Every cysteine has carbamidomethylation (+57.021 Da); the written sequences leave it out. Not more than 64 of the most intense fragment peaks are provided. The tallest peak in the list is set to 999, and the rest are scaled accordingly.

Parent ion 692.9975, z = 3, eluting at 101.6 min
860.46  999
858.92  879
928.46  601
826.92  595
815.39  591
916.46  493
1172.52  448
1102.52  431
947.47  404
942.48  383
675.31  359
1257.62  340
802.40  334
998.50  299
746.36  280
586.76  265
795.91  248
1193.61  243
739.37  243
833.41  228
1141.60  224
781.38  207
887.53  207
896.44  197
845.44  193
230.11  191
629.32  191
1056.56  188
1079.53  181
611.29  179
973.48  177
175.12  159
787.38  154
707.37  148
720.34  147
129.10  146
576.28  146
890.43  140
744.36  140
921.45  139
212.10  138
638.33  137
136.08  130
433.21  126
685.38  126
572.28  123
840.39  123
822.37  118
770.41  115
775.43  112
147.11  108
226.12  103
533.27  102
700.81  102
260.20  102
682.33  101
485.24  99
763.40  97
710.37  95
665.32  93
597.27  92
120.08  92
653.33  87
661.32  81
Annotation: 129.10 is y1-18; 136.08 is immonium Y; 147.11 is y1; 212.10 is b3-18; 230.11 is b3; 629.32 is y11^2+; 746.36 is y13^2+; 826.92 is y15-64^2+; 858.92 is y15^2+; 1056.56 is y10-64; 1193.61 is y11-64; 1257.62 is y11
Ranked matches: {"AASMPQYAHLM[Oxidation]DEAVEVAK": "90%"}
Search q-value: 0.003; Neutral mass: 2075.971 Da; Residues whose order the peaks leave open: A1-S3, P5-Q6, Y7-A8, H9-A18

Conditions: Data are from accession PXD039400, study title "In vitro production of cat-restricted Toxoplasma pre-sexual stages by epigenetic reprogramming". The study covers Homo sapiens and Toxoplasma gondii RH. The sample: strain: RH AP2XII-1 mAID / AP2XI-2 mAID; material: infected human foreskin fibroblast cells; genotype: AP2XII-1 and AP2XI-2 conditional double knockdown (auxin-inducible degron); treatment: indole-3-acetic acid (AP2 depletion); time: 48 h; medium: DMEM with 10% fetal bovine serum. For digestion, trypsin was used. Instrument used: Q Exactive HF.